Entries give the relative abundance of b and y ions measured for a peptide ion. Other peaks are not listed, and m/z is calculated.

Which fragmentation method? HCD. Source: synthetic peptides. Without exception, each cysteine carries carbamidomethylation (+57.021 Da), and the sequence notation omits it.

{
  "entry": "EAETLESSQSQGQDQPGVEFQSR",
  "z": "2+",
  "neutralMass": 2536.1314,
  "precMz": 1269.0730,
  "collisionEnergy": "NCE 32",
  "peakList": {"175.119": [89, "y1+"], "262.151": [142, "y2+"], "330.130": [45, "b3+"], "390.210": [91, "y3+"], "431.177": [71, "b4+"], "537.278": [253, "y4+"], "544.261": [45, "b5+"], "666.321": [328, "y5+"], "673.304": [70, "b6+"], "760.336": [51, "b7+"], "765.389": [52, "y6+"], "822.410": [81, "y7+"], "919.463": [1000, "y8+"], "1047.522": [268, "y9+"], "1162.549": [160, "y10+"], "1290.607": [65, "y11+"], "1347.629": [233, "y12+"], "1475.687": [77, "y13+"], "1562.719": [218, "y14+"], "1864.842": [73, "y17+"]}
}

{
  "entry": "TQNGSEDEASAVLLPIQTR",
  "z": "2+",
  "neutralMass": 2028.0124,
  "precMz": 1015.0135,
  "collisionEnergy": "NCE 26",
  "peakList": {"175.119": [12, "y1+"], "230.114": [36, "b2+"], "276.167": [17, "y2+"], "344.156": [7, "b3+"], "401.178": [6, "b4+"], "404.225": [44, "y3+"], "488.210": [5, "b5+"], "517.309": [5, "y4+"], "614.362": [1000, "y5+"], "617.253": [19, "b6+"], "727.446": [236, "y6+"], "732.279": [21, "b7+"], "840.530": [232, "y7+"], "861.322": [28, "b8+"], "900.460": [17, "y17++"], "932.359": [34, "b9+"], "939.599": [117, "y8+"], "1010.636": [87, "y9+"], "1019.391": [25, "b10+"], "1090.428": [36, "b11+"], "1097.668": [111, "y10+"], "1168.705": [74, "y11+"], "1189.497": [66, "b12+"], "1297.747": [21, "y12+"], "1302.581": [70, "b13+"], "1412.774": [29, "y13+"], "1415.665": [109, "b14+"], "1541.817": [15, "y14+"]}
}

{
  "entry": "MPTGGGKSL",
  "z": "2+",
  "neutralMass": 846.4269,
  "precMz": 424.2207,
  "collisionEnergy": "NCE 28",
  "peakList": {"132.102": [33, "y1+"], "219.134": [77, "y2+"], "229.101": [75, "b2+"], "259.650": [8, "y6++"], "310.174": [37, "y7++"], "330.148": [72, "b3+"], "347.229": [19, "y3+"], "358.701": [1000, "y8++"], "404.250": [22, "y4+"], "444.191": [5, "b5+"], "461.272": [56, "y5+"], "501.213": [9, "b6+"], "518.293": [273, "y6+"], "619.341": [365, "y7+"], "629.308": [93, "b7+"], "716.394": [311, "y8+"]}
}

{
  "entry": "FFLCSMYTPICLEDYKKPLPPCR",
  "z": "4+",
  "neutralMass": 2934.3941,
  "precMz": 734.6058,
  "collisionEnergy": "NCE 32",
  "peakList": {"175.119": [147, "y1+"], "295.144": [415, "b2+"], "408.228": [83, "b3+"], "529.255": [538, "y4+"], "579.826": [91, "y9++"], "629.327": [251, "y15+++"], "637.340": [85, "y10++"], "701.861": [129, "y11++"], "739.392": [787, "y6+"], "758.403": [183, "y12++"], "786.331": [72, "b6+"], "838.418": [658, "y13++"], "867.487": [185, "y7+"], "894.960": [205, "y14++"], "943.487": [1000, "y15++"], "994.011": [274, "y16++"], "1075.542": [221, "y17++"], "1141.062": [80, "y18++"], "1184.578": [108, "y19++"]}
}

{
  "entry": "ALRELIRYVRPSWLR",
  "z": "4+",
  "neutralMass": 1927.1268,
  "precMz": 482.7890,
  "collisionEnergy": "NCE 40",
  "peakList": {"175.119": [1000, "y1+"], "185.128": [114, "b2+"], "288.203": [150, "y2+"], "329.687": [46, "y5++"], "341.230": [38, "b3+"], "407.738": [17, "y6++"], "424.263": [36, "b10+++"], "426.774": [114, "b7++"], "456.614": [17, "b11+++"], "457.272": [97, "y7++"], "470.272": [91, "b4+"], "474.282": [216, "y3+"], "485.625": [31, "b12+++"], "486.961": [59, "y11+++"], "508.306": [71, "b8++"], "529.975": [78, "y12+++"], "538.804": [161, "y8++"], "547.651": [40, "b13+++"], "557.840": [57, "b9++"], "561.314": [143, "y4+"], "583.356": [185, "b5+"], "585.346": [67, "b14+++"], "658.367": [206, "y5+"], "696.440": [28, "b6+"]}
}

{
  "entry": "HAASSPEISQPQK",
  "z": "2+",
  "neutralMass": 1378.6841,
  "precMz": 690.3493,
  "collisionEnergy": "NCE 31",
  "peakList": {"147.113": [185, "y1+"], "209.103": [1000, "b2+"], "275.171": [36, "y2+"], "280.140": [220, "b3+"], "367.172": [134, "b4+"], "372.224": [796, "y3+"], "397.196": [43, "b8++"], "454.204": [181, "b5+"], "463.751": [38, "y8++"], "587.315": [119, "y5+"], "680.300": [152, "b7+"], "700.399": [57, "y6+"], "793.384": [105, "b8+"], "880.416": [50, "b9+"], "926.494": [350, "y8+"], "1008.474": [259, "b10+"], "1013.526": [111, "y9+"], "1100.558": [229, "y10+"], "1171.595": [564, "y11+"], "1242.632": [230, "y12+"]}
}

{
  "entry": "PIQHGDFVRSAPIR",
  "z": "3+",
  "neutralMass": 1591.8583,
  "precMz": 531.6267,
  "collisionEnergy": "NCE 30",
  "peakList": {"175.119": [106, "y1+"], "193.132": [4, "y3++"], "211.144": [191, "b2+"], "272.166": [4, "y5++"], "288.203": [3, "y2+"], "324.659": [5, "b6++"], "339.203": [130, "b3+"], "350.217": [7, "y6++"], "385.256": [19, "y3+"], "398.193": [4, "b7++"], "399.751": [6, "y7++"], "473.285": [261, "y8++"], "476.262": [20, "b4+"], "525.778": [7, "b9++"], "530.799": [31, "y9++"], "533.283": [4, "b5+"], "543.325": [37, "y5+"], "559.309": [376, "y10++"], "569.294": [6, "b10++"], "604.812": [36, "b11++"], "627.839": [849, "y11++"], "648.310": [42, "b6+"], "653.339": [23, "b12++"], "691.868": [1000, "y12++"], "709.881": [19, "b13++"], "748.410": [260, "y13++"], "795.378": [8, "b7+"], "894.447": [3, "b8+"], "945.563": [9, "y8+"], "1208.617": [9, "b11+"]}
}

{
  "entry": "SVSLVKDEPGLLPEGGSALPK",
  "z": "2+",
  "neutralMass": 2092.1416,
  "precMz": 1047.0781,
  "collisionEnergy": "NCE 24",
  "peakList": {"147.113": [24, "y1+"], "187.108": [44, "b2+"], "244.166": [961, "y2+"], "274.140": [77, "b3+"], "357.250": [136, "y3+"], "387.224": [283, "b4+"], "428.287": [36, "y4+"], "486.292": [317, "b5+"], "515.319": [24, "y5+"], "572.340": [29, "y6+"], "614.387": [44, "b6+"], "629.362": [132, "y7+"], "729.414": [373, "b7+"], "758.404": [15, "y8+"], "804.436": [381, "y16++"], "833.438": [15, "b17++"], "853.970": [151, "y17++"], "855.457": [859, "y9+"], "858.457": [979, "b8+"], "868.957": [46, "b18++"], "910.512": [67, "y18++"], "925.499": [108, "b19++"], "954.028": [207, "y19++"], "955.509": [35, "b9+"], "968.541": [277, "y10+"], "1012.531": [15, "b10+"], "1081.625": [31, "y11+"], "1125.615": [178, "b11+"], "1138.647": [69, "y12+"], "1235.699": [1000, "y13+"], "1238.699": [511, "b12+"], "1364.742": [230, "y14+"], "1464.794": [56, "b14+"], "1479.769": [307, "y15+"], "1521.816": [16, "b15+"], "1607.864": [224, "y16+"], "1706.932": [34, "y17+"], "1736.906": [53, "b18+"], "1849.991": [257, "b19+"]}
}

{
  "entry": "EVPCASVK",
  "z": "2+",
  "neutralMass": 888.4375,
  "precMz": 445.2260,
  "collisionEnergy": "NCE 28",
  "peakList": {"147.113": [23, "y1+"], "229.118": [78, "b2+"], "246.181": [6, "y2+"], "331.171": [1000, "y6++"], "333.213": [17, "y3+"], "380.705": [3, "y7++"], "404.250": [43, "y4+"], "564.281": [69, "y5+"], "661.334": [610, "y6+"]}
}

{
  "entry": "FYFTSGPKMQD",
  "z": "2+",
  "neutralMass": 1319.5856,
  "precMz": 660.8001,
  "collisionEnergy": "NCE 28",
  "peakList": {"134.045": [68, "y1+"], "262.103": [124, "y2+"], "311.139": [1000, "b2+"], "393.144": [59, "y3+"], "458.207": [175, "b3+"], "521.239": [61, "y4+"], "559.255": [66, "b4+"], "618.292": [291, "y5+"], "675.313": [559, "y6+"], "762.345": [485, "y7+"], "863.393": [623, "y8+"], "928.456": [83, "b8+"], "1010.461": [808, "y9+"], "1059.497": [164, "b9+"], "1173.525": [123, "y10+"]}
}